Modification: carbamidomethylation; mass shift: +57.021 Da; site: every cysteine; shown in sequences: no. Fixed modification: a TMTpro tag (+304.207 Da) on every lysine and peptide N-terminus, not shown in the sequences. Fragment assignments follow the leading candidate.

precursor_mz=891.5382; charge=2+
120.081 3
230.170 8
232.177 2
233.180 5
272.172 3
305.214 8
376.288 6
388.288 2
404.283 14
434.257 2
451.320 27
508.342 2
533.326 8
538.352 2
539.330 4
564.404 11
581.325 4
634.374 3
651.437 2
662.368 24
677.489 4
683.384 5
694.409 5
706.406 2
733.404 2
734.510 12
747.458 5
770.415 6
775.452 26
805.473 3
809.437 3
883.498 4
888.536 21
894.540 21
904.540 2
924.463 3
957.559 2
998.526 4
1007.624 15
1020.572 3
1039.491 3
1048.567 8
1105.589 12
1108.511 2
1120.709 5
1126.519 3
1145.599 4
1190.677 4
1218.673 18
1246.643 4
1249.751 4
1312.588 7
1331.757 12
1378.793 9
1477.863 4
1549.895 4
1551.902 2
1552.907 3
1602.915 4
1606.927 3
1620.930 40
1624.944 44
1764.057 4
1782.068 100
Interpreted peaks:
451.32 → y1
564.40 → y2
677.49 → y3
734.51 → y4
894.54 → y5
1007.62 → y6
1120.71 → y7
1249.75 → y8
1378.79 → y9
404.28 → b1
533.33 → b2
662.37 → b3
775.45 → b4
888.54 → b5
1048.57 → b6
1105.59 → b7
1218.67 → b8
1331.76 → b9
376.29 → a1
634.37 → a3
747.46 → a4
1020.57 → a6
1190.68 → a8
1782.07 → parent
305.21 → cleaved tag
First choice: VEEIICGLIK
How sure: 0.99
Modifications: only the fixed ones | Molecular formula: C68[13C]14H142N14[15N]4O22S | Calculated monoisotopic mass: 1781.0618 Da | Precursor error: +0.0 ppm | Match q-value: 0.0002 | Protein match: 5'-nucleotidase (Nt5c3a, A6K120) | Residues: 63-72 | Protein's organism: Rattus norvegicus | Precursor neutral mass: 1781.062 Da | Residues the ladder does not order: none

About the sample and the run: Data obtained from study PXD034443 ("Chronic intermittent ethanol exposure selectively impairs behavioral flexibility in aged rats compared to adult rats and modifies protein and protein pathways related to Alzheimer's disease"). Species of origin: Rattus norvegicus. Sample conditions: material: hippocampus; time: aged (70 weeks old at start); tmt mix: ethanol gavage and water gavage rats; fraction: 14. Digestion of the proteins employed trypsin. The experiment used Q Exactive HF as its mass spectrometer.